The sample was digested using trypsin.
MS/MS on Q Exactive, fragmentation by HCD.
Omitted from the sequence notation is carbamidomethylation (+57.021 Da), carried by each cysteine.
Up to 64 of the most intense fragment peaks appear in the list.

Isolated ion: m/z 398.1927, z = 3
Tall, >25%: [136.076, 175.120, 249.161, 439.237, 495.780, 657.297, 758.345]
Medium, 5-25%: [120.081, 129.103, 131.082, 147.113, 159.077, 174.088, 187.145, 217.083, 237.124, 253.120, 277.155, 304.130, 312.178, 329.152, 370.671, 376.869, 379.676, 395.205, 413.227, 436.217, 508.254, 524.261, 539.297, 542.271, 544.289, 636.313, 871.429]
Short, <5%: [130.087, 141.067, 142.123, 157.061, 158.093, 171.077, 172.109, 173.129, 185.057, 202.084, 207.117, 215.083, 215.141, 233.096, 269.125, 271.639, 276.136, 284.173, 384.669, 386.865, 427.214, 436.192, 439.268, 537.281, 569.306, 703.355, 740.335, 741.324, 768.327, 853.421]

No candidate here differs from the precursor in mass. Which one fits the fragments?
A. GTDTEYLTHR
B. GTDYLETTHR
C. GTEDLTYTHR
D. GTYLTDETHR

GTYLTDETHR, labeled D. The number of matched b and y ions is 5 for A, 5 for B, 5 for C and 13 for D.

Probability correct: 99%
What each peak is:
175.12,y1
312.18,y2
413.23,y3
207.12,y3^2
542.27,y4
271.64,y4^2
657.30,y5
329.15,y5^2
758.35,y6
379.68,y6^2
871.43,y7
436.22,y7^2
159.08,b2
158.09,y1-17
524.26,y4-18
740.34,y6-18
741.32,y6-17
370.67,y6-18^2
853.42,y7-18
427.21,y7-18^2
141.07,b2-18
304.13,b3-18
131.08,a2
187.15,internal-LT-28
215.14,internal-LT
217.08,internal-TD
249.16,internal-YL-28
277.16,internal-YL
136.08,Y immonium